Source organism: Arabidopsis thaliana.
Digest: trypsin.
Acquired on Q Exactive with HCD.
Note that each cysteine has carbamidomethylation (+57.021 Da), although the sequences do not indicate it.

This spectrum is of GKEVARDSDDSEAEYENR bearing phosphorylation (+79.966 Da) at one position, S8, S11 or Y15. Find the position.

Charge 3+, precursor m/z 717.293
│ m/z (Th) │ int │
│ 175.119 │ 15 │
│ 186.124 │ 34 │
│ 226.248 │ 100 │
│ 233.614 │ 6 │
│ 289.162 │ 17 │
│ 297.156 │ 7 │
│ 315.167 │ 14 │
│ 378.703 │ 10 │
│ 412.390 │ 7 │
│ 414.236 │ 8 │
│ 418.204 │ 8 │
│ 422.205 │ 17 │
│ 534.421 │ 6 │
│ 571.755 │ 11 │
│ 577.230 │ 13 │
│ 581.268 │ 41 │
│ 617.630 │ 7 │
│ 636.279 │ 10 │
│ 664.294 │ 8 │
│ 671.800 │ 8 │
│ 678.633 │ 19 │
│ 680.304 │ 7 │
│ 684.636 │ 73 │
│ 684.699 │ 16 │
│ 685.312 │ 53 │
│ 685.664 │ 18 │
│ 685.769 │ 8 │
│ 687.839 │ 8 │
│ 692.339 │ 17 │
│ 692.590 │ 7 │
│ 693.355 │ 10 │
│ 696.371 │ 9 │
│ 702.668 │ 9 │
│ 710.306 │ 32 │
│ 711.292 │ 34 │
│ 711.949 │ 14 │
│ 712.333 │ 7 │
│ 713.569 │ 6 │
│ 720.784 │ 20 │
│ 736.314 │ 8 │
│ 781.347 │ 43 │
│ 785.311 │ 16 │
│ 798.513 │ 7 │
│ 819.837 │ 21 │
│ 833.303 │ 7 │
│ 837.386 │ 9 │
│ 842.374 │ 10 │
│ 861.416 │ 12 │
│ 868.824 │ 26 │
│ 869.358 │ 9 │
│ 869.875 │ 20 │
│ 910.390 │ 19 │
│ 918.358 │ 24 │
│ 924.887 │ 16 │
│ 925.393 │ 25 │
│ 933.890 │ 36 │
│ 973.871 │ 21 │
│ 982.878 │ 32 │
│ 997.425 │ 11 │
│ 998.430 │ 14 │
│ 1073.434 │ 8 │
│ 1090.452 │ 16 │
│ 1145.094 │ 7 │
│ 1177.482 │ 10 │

When tested against b10^2 at 577.230 and y8 at 997.425, the placement at S8 holds and the placement at S11 does not. Looking at y4 at 581.268, y5 at 710.306 and y6 at 781.347, the match is with S8, not with Y15. The site is S8: GKEVARDS(+79.97)DDSEAEYENR.

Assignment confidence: firm
Peak assignments: y1 = 175.12 | b2 = 186.12 | y2 = 289.16 | b3-H2O = 297.16 | b3 = 315.17 | b7^2 = 378.70 | b4 = 414.24 | y3 = 418.20 | b11-H3PO4^2 = 571.76 | b10^2 = 577.23 | y4 = 581.27 | b12-H3PO4^2 = 636.28 | b13-H3PO4^2 = 671.80 | precursor-H3PO4^3 = 684.64 | y5 = 710.31 | precursor-H2O^3 = 711.29 | b13^2 = 720.78 | b14-H3PO4^2 = 736.31 | y6 = 781.35 | b14^2 = 785.31 | y14-H3PO4^2 = 819.84 | y13^2 = 833.30 | y14^2 = 868.82 | y7 = 910.39 | y15^2 = 918.36 | y16-H3PO4^2 = 933.89 | y16-H2O^2 = 973.87 | y16^2 = 982.88 | y8 = 997.43 | y8+i = 998.43